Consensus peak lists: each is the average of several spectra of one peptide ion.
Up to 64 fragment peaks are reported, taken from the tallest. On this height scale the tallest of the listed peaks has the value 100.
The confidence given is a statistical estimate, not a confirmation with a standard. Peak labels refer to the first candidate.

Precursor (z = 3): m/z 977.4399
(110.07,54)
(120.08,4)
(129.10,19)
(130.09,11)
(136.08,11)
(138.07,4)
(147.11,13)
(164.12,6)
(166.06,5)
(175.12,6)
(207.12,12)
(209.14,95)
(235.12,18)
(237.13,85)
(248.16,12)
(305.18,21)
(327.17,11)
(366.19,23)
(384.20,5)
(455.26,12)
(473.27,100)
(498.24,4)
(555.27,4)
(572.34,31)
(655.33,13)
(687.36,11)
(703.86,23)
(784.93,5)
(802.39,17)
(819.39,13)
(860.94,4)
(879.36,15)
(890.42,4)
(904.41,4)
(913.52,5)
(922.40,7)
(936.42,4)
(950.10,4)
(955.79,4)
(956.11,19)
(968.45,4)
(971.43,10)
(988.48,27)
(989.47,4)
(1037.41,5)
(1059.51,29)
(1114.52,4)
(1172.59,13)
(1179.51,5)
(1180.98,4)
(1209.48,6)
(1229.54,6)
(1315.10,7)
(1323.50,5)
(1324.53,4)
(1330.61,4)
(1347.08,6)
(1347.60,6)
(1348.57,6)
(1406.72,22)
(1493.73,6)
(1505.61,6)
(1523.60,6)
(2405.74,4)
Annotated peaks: y1 +K 147.11, y2 +T 248.16, y3 +G 305.18, y5 +PA 473.27, y6 +V 572.34, y7 +D 687.36, y8 +D 802.39, y9 +W 988.48, y10 +A 1059.51, y11 +L 1172.59, y12++ +H 655.33, y13 +P 1406.72, y13++ 703.86, y14 +S 1493.73, y25++ 1347.60, b2 +HV 237.13, b3 +F 384.20, b4 +N 498.24, b5 +G 555.27, b8 +M(ox)GY 922.40, b9 +D 1037.41, b11 +GD 1209.48, b17++ 936.42, b22++ 1229.54, y1-H2O 129.10, y1-NH3 130.09, y5-H2O 455.26, y22-H2O++ 1179.51, b3-H2O 366.19, a2 209.14, p-CH4SO+++ 956.11, p-H2O+++ 971.43, int PH-CO 207.12, int PH 235.12, int PAGT 327.17, imm H 110.07, imm F 120.08, imm Y 136.08, y9 iso1 989.47
Peptide matches:
1) HVFNGM(ox)GYDGDN(deam)ISPHLAWDDVPAGTK | 0.99
Monoisotopic mass: 2929.2977 Da | Explained intensity: 85% | Bonds covered: 20 of 26 | From protein: UPF0098 protein YbhB (ybhB, P12994) | Residues: 18-44 | Stretches of unproven order: H1-V2, M6-Y8, G10-D11, N12-I13, P23-A24

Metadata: The biological source of the sample is Escherichia coli. Fragmentation = HCD.